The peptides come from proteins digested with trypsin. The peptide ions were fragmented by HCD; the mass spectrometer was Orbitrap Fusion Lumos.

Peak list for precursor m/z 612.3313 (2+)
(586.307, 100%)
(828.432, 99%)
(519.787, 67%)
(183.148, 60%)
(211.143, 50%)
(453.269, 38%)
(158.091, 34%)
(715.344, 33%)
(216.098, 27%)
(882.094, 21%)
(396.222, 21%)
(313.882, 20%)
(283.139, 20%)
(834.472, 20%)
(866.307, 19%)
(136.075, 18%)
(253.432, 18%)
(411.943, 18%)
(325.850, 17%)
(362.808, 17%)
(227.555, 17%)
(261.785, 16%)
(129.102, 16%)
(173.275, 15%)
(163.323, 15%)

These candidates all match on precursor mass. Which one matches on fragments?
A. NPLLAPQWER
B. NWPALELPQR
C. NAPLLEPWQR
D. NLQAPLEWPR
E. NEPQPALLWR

C = NAPLLEPWQR.

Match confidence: near certain
Interpreted peaks: 586.31 y4, 715.34 y5, 828.43 y6, 519.79 y8^2, 283.14 b3, 396.22 b4, 158.09 a2, 183.15 int(PL-CO), 211.14 int(PL), 453.27 int(PLLE)